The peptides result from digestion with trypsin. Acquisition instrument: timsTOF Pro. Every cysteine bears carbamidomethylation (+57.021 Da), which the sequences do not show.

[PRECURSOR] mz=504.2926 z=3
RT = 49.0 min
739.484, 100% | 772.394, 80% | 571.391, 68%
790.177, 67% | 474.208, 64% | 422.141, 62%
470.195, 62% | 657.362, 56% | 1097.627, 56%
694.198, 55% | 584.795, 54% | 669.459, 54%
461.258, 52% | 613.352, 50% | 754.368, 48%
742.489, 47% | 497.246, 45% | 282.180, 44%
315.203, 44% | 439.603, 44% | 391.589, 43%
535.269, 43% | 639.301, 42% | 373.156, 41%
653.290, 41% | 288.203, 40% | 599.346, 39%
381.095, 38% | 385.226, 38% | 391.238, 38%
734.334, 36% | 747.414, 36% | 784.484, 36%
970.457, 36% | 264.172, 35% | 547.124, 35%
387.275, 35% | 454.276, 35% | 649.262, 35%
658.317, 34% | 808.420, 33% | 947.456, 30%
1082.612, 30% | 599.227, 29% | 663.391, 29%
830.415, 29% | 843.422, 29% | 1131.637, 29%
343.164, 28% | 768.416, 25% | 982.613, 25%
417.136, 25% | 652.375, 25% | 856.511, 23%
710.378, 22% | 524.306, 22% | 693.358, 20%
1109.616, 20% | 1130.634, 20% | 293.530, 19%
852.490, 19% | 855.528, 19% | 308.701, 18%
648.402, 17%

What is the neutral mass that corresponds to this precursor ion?
Computed: 1509.856 Da. Method: (m/z − 1.00728) × 3.

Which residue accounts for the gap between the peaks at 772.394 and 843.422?
The gap amounts to 71.028; the matching residue is alanine (A) at residue mass 71.037.

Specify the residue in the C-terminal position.
R = arginine.

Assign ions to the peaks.
| m/z | ion |
|---|---|
| 282.180 | int APL |
| 288.203 | y2 |
| 343.164 | int VQD |
| 387.275 | y3 |
| 571.391 | y5 |
| 613.352 | y11++ |
| 657.362 | b6 |
| 739.484 | y7 |
| 754.368 | b7-H2O |
| 772.394 | b7 |
| 843.422 | b8 |
| 982.613 | y9 |
| 1097.627 | y10 |

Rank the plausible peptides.
SVVQDKDAPLAVLR
Assignment confidence: 99%

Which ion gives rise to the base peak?
m/z 739.484 is labelled y7, which refers to the last 7 residues (APLAVLR), charge 1+.

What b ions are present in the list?
b6, b7 and b8.